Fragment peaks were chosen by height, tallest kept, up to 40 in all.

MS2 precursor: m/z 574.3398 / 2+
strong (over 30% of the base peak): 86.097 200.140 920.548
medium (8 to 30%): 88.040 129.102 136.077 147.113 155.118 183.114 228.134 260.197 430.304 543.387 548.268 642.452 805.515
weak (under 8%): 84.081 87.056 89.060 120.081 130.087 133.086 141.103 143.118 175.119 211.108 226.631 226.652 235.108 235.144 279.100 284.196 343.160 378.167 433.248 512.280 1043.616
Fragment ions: 200.14 is a2; 86.10 is Imm-L/I; 920.55 is y8; 430.30 is y4; 136.08 is Imm-Y; 228.13 is b2; 88.04 is Imm-D; 543.39 is y5; 260.20 is y2; 147.11 is y1; 805.52 is y7; 642.45 is y6; 129.10 is y1-H2O; 211.11 is b2-NH3; 343.16 is b3; 284.20 is int LGI; 378.17 is int DYV; 130.09 is y1-NH3; 279.10 is int DY; 84.08 is Imm-K-NH3; 87.06 is a1; 433.25 is int YVLG
Candidate sequences: {"NLDYVLGIIK": "firm"}
Elemental formula: C54H90N12O15
Explained intensity: 78%
Backbone bonds with an ion: 7 of 9
Neutral mass: 1146.665 Da
Order taken from the database: N1-L2, G7-I8

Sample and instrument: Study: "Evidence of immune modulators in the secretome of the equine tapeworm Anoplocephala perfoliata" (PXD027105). Sample conditions: organism: Anoplocephala perfoliata; material: excretory-secretory products (culture supernatant of adult worms); medium: supplemented DMEM; time: 5 h in vitro maintenance. Protease: trypsin. The data come from Q Exactive HF.